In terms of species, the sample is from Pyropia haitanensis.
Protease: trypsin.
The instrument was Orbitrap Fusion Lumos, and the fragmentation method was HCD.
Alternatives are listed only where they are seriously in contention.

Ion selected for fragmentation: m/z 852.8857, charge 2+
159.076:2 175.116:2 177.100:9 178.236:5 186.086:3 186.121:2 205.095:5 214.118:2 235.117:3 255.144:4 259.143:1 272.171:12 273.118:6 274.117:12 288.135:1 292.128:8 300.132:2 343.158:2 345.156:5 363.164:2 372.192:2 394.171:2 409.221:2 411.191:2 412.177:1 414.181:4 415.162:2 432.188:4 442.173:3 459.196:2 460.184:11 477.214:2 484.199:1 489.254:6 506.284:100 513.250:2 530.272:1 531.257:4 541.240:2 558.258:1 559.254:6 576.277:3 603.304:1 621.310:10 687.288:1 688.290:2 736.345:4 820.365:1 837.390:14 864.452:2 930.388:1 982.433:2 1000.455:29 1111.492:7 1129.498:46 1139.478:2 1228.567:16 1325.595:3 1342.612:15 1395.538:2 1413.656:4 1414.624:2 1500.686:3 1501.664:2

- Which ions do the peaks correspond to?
  175.12,y_1
272.17,y_2
506.28,y_4
621.31,y_5
736.35,y_6
837.39,y_7
1000.46,y_8
1129.50,y_9
1228.57,y_10
1342.61,y_11
1413.66,y_12
1500.69,y_13
205.10,b_2
292.13,b_3
363.16,b_4
477.21,b_5
576.28,b_6
255.14,y_2-NH3
489.25,y_4-NH3
603.30,y_5-H2O
820.37,y_7-NH3
982.43,y_8-H2O
1111.49,y_9-H2O
1325.60,y_11-NH3
274.12,b_3-H2O
345.16,b_4-H2O
459.20,b_5-H2O
460.18,b_5-NH3
558.26,b_6-H2O
559.25,b_6-NH3
688.29,b_7-NH3
177.10,a_2
159.08,int. SA
214.12,int. NV
273.12,int. SAN
372.19,int. SANV

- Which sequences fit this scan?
  GFSANVEYTDDPHPR, 99%